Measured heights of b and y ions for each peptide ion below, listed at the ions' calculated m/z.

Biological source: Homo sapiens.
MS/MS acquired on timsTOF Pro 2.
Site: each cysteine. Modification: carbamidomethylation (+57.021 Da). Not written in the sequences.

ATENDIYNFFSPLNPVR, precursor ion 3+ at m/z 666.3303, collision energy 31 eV
348.214/288 (y_6++)
371.240/219 (y_3)
391.730/268 (y_7++)
485.283/393 (y_4)
531.205/422 (b_5)
598.367/109 (y_5)
644.289/124 (b_6)
695.420/999 (y_6)
782.452/586 (y_7)
807.352/273 (b_7)
921.395/50 (b_8)
929.520/263 (y_8)
1068.463/253 (b_9)
1076.589/249 (y_9)
1302.564/50 (b_11)

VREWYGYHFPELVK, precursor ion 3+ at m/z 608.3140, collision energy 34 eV
246.181/307 (y_2)
359.265/136 (y_3)
435.248/715 (y_7++)
477.727/534 (b_7++)
516.779/749 (y_8++)
546.257/999 (b_8++)
571.299/556 (b_4)
585.361/726 (y_5)
619.791/114 (b_9++)
668.317/454 (b_10++)
732.429/568 (y_6)
732.838/874 (b_11++)
734.362/465 (b_5)
789.380/136 (b_12++)
791.383/227 (b_6)
838.915/114 (b_13++)
954.447/624 (b_7)
1089.573/125 (y_9)
1091.506/386 (b_8)
1238.574/465 (b_9)

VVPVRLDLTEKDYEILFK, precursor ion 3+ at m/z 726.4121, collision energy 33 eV
294.181/447 (y_2)
407.265/242 (y_3)
520.349/454 (y_4)
528.292/643 (y_8++)
551.366/83 (b_5)
592.814/507 (y_9++)
649.392/189 (y_5)
699.879/500 (y_11++)
764.922/197 (b_13++)
779.477/689 (b_7)
812.455/91 (y_6)
885.985/409 (b_15++)
892.561/363 (b_8)
927.482/159 (y_7)
942.527/401 (b_16++)
990.046/999 (y_16++)
993.609/189 (b_9)
1016.062/492 (b_17++)
1039.580/666 (y_17++)
1055.577/484 (y_8)
1122.652/371 (b_10)
1285.667/288 (y_10)
1626.863/174 (y_13)

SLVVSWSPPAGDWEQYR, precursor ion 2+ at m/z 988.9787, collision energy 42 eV
300.192/799 (b_3)
399.260/999 (b_4)
486.292/529 (b_5)
672.372/740 (b_6)
759.404/388 (b_7)
953.411/353 (y_7)
1121.501/458 (y_9)
1218.554/893 (y_10)
1305.586/247 (y_11)
1491.665/529 (y_12)
1511.717/118 (b_14)
1578.697/235 (y_13)
1677.766/247 (y_14)

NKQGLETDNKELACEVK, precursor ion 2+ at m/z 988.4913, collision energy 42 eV
541.309/379 (b_5)
606.292/999 (y_5)
670.352/207 (b_6)
719.376/861 (y_6)
848.418/534 (y_7)
1000.469/379 (b_9)
1090.556/172 (y_9)

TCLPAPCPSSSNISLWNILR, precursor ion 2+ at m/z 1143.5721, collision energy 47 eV
262.086/365 (b_2)
288.203/288 (y_2)
375.170/999 (b_3)
401.287/653 (y_3)
472.222/115 (b_4)
515.330/307 (y_4)
543.260/692 (b_5)
701.409/442 (y_5)
800.343/269 (b_7)
814.493/298 (y_6)
901.525/96 (y_7)
984.428/403 (b_9)
1014.609/211 (y_8)
1128.652/106 (y_9)
1158.492/96 (b_11)
1215.684/298 (y_10)
1385.619/423 (b_13)
1486.801/634 (y_13)

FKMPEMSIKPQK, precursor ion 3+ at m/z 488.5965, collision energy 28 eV
276.171/185 (b_2)
372.224/999 (y_3)
407.211/234 (b_3)
416.241/189 (y_7++)
426.193/75 (b_7++)
480.763/128 (y_8++)
500.319/411 (y_4)
529.289/871 (y_9++)
594.809/170 (y_10++)
595.309/94 (b_10++)
613.403/309 (y_5)
633.307/192 (b_5)
700.435/238 (y_6)
831.476/449 (y_7)
960.518/189 (y_8)
1057.571/109 (y_9)

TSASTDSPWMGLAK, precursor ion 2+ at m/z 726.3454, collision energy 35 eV
218.150/378 (y_2)
260.124/283 (b_3)
331.234/661 (y_3)
705.375/310 (y_6)
802.428/378 (y_7)
889.460/999 (y_8)
1004.487/364 (y_9)
1192.567/783 (y_11)
1263.604/486 (y_12)
1305.578/135 (b_13)

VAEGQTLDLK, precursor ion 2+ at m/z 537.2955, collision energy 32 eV
260.197/669 (y_2)
375.224/535 (y_3)
488.308/624 (y_4)
589.356/678 (y_5)
717.414/598 (y_6)
774.436/669 (y_7)
814.394/330 (b_8)
903.478/847 (y_8)
974.515/999 (y_9)

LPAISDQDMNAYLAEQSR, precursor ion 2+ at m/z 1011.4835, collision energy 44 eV
262.151/247 (y_2)
282.181/764 (b_3)
390.210/341 (y_3)
395.265/247 (b_4)
482.297/694 (b_5)
519.252/317 (y_4)
590.289/529 (y_5)
597.324/517 (b_6)
703.373/999 (y_6)
725.383/141 (b_7)
866.437/129 (y_7)
937.474/928 (y_8)
1051.517/259 (y_9)
1156.530/529 (b_11)
1182.557/811 (y_10)
1297.584/129 (y_11)
1319.594/588 (b_12)
1425.643/341 (y_12)
1432.678/435 (b_13)
1540.670/129 (y_13)
1627.702/153 (y_14)

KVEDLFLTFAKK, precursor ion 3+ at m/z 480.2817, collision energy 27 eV
275.208/799 (y_2)
297.684/616 (y_5++)
346.245/166 (y_3)
357.213/583 (b_3)
472.240/799 (b_4)
473.766/833 (b_8++)
493.313/999 (y_4)
585.324/866 (b_5)
594.361/682 (y_5)
707.445/433 (y_6)
732.393/682 (b_6)

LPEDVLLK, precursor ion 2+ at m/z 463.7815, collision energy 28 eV
260.197/311 (y_2)
373.281/500 (y_3)
455.214/122 (b_4)
472.349/477 (y_4)
554.282/999 (b_5)
587.376/300 (y_5)
667.366/943 (b_6)
716.419/466 (y_6)
813.472/888 (y_7)